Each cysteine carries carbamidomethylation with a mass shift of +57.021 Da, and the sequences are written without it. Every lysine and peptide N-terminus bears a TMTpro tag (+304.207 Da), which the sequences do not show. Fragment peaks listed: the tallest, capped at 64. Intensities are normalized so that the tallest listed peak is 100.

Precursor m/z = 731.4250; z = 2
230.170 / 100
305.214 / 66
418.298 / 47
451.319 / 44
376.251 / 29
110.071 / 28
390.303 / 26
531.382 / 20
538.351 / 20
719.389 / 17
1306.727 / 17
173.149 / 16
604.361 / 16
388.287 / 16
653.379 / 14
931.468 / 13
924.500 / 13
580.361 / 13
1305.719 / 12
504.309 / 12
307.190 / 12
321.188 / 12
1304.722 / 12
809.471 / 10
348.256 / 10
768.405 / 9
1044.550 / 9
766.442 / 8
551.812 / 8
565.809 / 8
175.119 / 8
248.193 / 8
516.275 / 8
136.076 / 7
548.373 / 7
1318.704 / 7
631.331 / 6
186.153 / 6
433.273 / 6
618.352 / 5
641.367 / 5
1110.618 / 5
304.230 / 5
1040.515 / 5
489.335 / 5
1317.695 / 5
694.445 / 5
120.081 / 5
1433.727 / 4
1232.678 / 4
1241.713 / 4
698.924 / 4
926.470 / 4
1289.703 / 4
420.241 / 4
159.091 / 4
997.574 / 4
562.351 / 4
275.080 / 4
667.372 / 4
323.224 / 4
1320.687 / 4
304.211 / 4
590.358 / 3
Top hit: IIYDDSK
Confidence: high
Competing matches: none
PTMs: only the fixed ones
Share of listed intensity explained: 38%
Protein: Guanylate cyclase soluble subunit beta-1 (GUCY1B1, Q02153)
Peak assignments:
immonium Y: 136.076
tag ion: 305.214
a1: 390.303
b1: 418.298
y1: 451.319
b2: 531.382
y2: 538.351
y3: 653.379
b3: 694.445
y4: 768.405
b4: 809.471
b5: 924.500
y5: 931.468
y6: 1044.550
Further peaks fit a co-eluting peptide: ALDDKNCWEK, 3+, precursor 731.07. Ions: b2 489.335, y2 580.361, b3 604.361, b4 719.389, y3 766.442, y4 926.470, y5 1040.515

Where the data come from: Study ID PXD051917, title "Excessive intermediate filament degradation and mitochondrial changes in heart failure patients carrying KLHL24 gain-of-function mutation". The sample was prepared from Homo sapiens. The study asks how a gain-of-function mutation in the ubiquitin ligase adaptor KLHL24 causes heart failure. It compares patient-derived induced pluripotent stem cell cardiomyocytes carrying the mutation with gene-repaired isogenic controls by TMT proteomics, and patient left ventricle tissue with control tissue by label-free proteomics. The enzyme used for digestion was trypsin. Peptides were fragmented with HCD and the spectra were recorded on Orbitrap Exploris 480.